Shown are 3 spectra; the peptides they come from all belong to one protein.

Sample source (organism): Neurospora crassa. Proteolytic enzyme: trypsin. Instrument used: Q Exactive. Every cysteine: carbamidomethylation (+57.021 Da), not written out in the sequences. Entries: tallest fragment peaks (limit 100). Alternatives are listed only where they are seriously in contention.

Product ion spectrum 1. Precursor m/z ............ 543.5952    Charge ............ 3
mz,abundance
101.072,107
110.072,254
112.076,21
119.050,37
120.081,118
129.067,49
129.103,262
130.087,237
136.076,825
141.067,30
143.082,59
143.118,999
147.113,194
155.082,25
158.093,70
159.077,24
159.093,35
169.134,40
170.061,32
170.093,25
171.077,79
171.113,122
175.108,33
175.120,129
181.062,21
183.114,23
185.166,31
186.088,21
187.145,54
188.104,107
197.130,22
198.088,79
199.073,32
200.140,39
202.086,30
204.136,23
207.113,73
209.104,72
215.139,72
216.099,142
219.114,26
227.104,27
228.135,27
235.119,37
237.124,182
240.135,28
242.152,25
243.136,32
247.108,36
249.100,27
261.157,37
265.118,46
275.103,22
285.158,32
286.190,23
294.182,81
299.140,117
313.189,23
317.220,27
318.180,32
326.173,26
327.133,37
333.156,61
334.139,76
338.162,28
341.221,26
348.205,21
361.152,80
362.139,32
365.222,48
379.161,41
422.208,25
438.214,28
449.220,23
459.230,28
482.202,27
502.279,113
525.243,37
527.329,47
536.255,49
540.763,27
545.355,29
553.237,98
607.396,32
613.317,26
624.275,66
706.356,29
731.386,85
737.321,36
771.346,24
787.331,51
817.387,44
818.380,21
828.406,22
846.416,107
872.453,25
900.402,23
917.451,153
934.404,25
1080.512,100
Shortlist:
1. GINTYYADTQHAFK (99%)
Fragment matches:
a2 143.118
imm(Y) 136.076
y1-H2O 129.103
imm(H) 110.072
y1-NH3 130.087
y1 147.113
int. TY-CO 237.124
y8 917.451
int. NT 216.099
b2 171.113
imm(F) 120.081
int. YY-CO 299.140
y4 502.279
imm(Q) 101.072
int. NT-CO 188.104
y7 846.416
y9 1080.512
y6 731.386
y2 294.182
int. NTY-H2O 361.152
int. NT-H2O 198.088
int. HA 209.104
b11-NH3²⁺ 624.275
y3 365.222
int. TY 265.118
int. NTY 379.161
int. IN-CO 200.140
int. YY 327.133
int. TY-H2O 247.108
b3 285.158
int. TQHA 438.214
y8²⁺ 459.230
y9²⁺ 540.763
int. IN 228.135
int. DTQH 482.202
y5-NH3 613.317
int. AF 219.114
y3²⁺ 183.114
y7-H2O 828.406

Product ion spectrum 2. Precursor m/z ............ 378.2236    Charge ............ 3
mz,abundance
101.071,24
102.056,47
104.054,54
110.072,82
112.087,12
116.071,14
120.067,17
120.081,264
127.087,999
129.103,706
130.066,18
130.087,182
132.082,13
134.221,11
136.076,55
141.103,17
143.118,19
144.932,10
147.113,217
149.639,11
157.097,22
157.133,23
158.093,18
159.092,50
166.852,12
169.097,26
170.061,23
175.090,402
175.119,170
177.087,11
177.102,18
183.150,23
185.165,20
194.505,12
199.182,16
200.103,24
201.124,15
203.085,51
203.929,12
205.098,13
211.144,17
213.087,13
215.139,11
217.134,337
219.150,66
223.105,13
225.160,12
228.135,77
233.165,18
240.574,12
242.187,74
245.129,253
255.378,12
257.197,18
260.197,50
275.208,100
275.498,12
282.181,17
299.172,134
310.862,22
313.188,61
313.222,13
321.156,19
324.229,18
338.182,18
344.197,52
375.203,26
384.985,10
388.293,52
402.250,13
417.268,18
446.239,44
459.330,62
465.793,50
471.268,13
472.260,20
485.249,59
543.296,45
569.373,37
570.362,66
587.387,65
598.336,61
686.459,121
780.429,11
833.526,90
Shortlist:
1. AMPFVQALKK (99%)
Fragment matches:
y1-H2O 129.103
a2 175.090
imm(F) 120.081
y1 147.113
y1-NH3 130.087
int. VQA 299.172
y6 686.459
y2 275.208
y7 833.526
y5-NH3 570.362
y5 587.387
y4 459.330
int. QAL 313.188
imm(M) 104.054
y3 388.293
int. PFV 344.197
b2 203.085
y8²⁺ 465.793
int. PFVQA 543.296
int. FVQA 446.239
int. FVQ 375.203
imm(Q) 101.071
y8³⁺ 310.862
int. PFVQ 472.260
y7²⁺ 417.268
y2-H2O 257.197
int. ALK 313.222

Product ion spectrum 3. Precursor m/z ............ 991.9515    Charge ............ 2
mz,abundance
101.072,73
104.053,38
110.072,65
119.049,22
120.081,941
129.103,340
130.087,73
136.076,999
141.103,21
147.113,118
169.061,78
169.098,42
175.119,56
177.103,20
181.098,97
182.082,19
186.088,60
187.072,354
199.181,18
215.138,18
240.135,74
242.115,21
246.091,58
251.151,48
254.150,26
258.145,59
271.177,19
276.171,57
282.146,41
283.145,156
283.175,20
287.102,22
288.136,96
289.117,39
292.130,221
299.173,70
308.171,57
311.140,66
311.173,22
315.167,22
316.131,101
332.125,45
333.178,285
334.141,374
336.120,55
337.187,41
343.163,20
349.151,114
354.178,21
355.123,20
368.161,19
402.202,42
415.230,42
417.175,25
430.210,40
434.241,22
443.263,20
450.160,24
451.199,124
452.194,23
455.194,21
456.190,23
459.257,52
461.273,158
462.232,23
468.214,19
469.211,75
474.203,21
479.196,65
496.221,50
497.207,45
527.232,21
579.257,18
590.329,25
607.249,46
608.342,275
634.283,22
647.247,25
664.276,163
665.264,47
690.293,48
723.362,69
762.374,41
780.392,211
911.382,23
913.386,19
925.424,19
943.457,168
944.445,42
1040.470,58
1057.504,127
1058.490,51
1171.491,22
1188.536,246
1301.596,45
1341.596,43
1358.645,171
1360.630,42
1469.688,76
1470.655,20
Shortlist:
1. EGFYQGIMNYGDFKGEK (99%)
Fragment matches:
imm(Y) 136.076
imm(F) 120.081
b3 334.141
b2 187.072
y1-H2O 129.103
y3 333.178
y5 608.342
y10 1188.536
int. YQ 292.130
y7 780.392
y12 1358.645
y8 943.457
b6-H2O 664.276
y4 461.273
int. FY-CO 283.145
y9 1057.504
y1 147.113
int. YQG 349.151
b3-H2O 316.131
b2-H2O 169.061
y13-NH3 1469.688
a4 469.211
y1-NH3 130.087
imm(Q) 101.072
int. QGI 299.173
y6 723.362
int. FY 311.140
b4-H2O 479.196
int. QG 186.088
y2-H2O 258.145
int. MN 246.091
int. FK 276.171
int. YGD 336.120
int. GFYQ 496.221
b6-NH3 665.264
b5-H2O 607.249
b4 497.207
y7-H2O 762.374
int. QGIM 430.210
imm(M) 104.053
y5-H2O 590.329
int. NYGD 450.160
y3-H2O 315.167
y4-H2O 443.263
int. GFY 368.161

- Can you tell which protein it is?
  Leucine--tRNA ligase, cytoplasmic (leu-6, P10857).

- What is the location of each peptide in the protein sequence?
  EGFYQGIMNYGDFKGEK (505-521), GINTYYADTQHAFK (589-602), AMPFVQALKK (1030-1039).

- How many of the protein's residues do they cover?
  Sequence coverage is 4% (41 of 1123 residues).